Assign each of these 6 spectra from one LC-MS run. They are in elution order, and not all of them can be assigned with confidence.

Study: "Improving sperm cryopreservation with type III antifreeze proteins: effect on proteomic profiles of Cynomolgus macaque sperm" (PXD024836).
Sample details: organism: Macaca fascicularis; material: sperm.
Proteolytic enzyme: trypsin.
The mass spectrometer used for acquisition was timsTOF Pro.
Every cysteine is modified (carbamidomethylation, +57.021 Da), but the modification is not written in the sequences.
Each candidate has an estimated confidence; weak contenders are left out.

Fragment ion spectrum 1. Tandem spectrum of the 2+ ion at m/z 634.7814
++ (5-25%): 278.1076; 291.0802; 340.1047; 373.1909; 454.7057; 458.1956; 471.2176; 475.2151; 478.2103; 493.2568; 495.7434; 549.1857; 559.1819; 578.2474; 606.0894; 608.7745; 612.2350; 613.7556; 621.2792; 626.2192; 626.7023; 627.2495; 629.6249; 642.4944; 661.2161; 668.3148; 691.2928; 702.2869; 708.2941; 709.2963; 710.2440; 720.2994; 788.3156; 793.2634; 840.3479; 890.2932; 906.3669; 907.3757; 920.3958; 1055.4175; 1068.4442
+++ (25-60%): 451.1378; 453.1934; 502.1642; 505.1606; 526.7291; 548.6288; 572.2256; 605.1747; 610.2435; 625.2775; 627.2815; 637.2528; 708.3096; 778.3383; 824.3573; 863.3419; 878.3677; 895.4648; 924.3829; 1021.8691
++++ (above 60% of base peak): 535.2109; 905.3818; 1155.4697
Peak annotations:
621.28	y5
708.31	y6
905.38	y8
453.19	y8++
1068.44	y9
1155.47	y10
578.25	y10++
691.29	y6-NH3
475.22	b4-NH3
Suggested sequence: ISYQS[Dehydrated]SSTEER
ID confidence: favoured

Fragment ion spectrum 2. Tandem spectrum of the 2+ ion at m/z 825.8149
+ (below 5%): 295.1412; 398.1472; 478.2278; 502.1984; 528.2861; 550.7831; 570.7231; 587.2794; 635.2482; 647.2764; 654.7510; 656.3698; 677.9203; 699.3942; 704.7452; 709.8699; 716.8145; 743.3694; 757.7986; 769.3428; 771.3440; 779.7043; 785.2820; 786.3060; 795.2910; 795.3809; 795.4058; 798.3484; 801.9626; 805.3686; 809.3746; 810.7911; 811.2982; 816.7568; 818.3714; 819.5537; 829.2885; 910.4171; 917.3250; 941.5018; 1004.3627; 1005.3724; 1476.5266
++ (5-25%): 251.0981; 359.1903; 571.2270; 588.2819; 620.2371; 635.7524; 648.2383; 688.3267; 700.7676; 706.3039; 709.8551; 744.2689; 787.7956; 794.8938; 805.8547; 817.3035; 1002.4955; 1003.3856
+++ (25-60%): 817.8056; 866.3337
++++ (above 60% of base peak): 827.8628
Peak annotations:
706.30	y6
866.33	y7
1003.39	y8
502.20	y8++
570.72	y9++
635.25	y10++
700.77	y11++
251.10	b2
648.24	b5
817.30	precursor-NH3++
398.15	MEH internal
635.75	y10++ iso1
817.81	precursor-NH3++ iso1
Suggested sequence: SYMEHHCNNSTDR
ID confidence: secure
PTMs: only the fixed ones | Chemical formula: C64H95N23O25S2 | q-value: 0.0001 | Specificity: one end was not made by the enzyme

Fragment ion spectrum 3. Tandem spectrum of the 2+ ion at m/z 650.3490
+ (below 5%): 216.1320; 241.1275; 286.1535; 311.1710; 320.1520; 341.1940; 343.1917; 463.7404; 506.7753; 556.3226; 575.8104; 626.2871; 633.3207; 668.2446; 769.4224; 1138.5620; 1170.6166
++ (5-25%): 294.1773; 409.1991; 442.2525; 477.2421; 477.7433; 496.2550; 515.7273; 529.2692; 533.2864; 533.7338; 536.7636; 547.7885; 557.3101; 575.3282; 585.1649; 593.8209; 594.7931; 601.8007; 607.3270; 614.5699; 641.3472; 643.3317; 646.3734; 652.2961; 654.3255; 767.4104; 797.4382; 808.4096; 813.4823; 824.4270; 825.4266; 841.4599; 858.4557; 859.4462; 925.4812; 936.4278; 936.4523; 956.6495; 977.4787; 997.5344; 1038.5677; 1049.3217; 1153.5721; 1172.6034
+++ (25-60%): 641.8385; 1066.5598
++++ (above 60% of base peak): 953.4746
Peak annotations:
533.29	y5
646.37	y6
858.46	y8
557.31	y10++
286.15	b2
442.25	b3
654.33	b5
767.41	b6
824.43	b7
953.47	b8
477.24	b8++
1066.56	b9
1153.57	b10
216.13	y2-H2O
997.53	y9-NH3
936.45	b8-NH3
925.48	a8
1038.57	a9
641.35	precursor-H2O++
641.84	precursor-NH3++
477.74	b8++ iso1
Suggested sequence: WVRPDLGELSK
ID confidence: secure
PTMs: none | Chemical formula: C59H94N16O17 | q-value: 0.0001 | Specificity: one end was not made by the enzyme

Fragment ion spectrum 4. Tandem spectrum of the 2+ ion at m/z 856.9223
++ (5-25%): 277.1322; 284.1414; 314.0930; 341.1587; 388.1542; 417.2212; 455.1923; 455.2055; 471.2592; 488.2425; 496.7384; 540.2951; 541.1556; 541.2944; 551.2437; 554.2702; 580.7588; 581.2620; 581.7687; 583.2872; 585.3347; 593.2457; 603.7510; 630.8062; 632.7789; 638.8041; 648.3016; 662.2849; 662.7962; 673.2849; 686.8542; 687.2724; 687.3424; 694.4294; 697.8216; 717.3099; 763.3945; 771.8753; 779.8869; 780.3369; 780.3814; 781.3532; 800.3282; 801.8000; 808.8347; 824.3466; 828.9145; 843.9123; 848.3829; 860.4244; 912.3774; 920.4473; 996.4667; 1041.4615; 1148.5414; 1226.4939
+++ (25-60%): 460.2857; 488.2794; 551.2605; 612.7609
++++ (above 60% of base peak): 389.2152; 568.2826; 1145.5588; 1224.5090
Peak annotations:
417.22	y7++
920.45	y8
1145.56	y10
686.85	y12++
779.89	y13++
341.16	b3
455.21	b4
568.28	b5
662.80	b12++
551.26	b5-NH3
648.30	b6-NH3
Suggested sequence: GPWNLPQSGYSHLTR
ID confidence: secure
PTMs: none | Chemical formula: C77H113N23O22 | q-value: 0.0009 | Specificity: one end was not made by the enzyme

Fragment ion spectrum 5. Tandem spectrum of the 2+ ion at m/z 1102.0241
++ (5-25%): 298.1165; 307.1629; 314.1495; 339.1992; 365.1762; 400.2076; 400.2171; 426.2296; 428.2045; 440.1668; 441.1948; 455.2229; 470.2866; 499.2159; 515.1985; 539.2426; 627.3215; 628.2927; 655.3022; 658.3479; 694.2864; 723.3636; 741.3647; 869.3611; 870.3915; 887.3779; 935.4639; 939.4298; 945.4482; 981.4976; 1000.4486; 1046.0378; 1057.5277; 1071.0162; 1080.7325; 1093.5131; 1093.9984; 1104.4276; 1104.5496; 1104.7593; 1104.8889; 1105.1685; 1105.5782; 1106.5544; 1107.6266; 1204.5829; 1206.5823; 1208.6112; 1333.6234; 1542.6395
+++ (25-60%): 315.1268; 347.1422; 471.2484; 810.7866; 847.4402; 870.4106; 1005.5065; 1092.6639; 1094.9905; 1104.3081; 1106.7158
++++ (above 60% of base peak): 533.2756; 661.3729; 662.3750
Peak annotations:
533.28	y4
661.37	y5
847.44	y7
1005.51	y9
1204.58	y11
1333.62	y12
315.13	b4
428.20	b5
628.29	b7
741.36	b8
870.41	b9
723.36	b8-H2O
400.22	a5
1093.51	precursor-NH3++
455.22	DKPN internal
Suggested sequence: DGAALAELEEQAASADKPNFR
ID confidence: probable
PTMs: none | Chemical formula: C93H147N27O35 | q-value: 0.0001 | Specificity: one end was not made by the enzyme

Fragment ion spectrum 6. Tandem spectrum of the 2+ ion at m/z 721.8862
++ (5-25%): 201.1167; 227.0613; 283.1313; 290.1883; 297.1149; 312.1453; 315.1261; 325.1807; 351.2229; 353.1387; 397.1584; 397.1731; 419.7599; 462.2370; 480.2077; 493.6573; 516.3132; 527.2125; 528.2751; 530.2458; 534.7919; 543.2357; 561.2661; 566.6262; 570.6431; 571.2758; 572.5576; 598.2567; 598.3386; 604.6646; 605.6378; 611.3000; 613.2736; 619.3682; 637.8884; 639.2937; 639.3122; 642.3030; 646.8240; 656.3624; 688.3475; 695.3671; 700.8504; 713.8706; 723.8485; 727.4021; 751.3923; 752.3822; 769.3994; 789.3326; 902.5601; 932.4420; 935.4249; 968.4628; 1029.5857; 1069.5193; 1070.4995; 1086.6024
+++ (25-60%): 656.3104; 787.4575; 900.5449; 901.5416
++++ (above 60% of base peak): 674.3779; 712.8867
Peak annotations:
516.31	y5
674.38	y7
787.46	y8
900.54	y9
1029.59	y10
1086.60	y11
543.24	b5
656.31	b6
769.40	b7
656.36	y7-H2O
227.06	b2-NH3
397.17	b4-NH3
639.29	b6-NH3
751.39	b7-H2O
752.38	b7-NH3
712.89	precursor-H2O++
Suggested sequence: QN[Deamidated]LGELIGTLNAAK
ID confidence: probable
PTMs: deamidation on N2 | Chemical formula: C62H107N17O22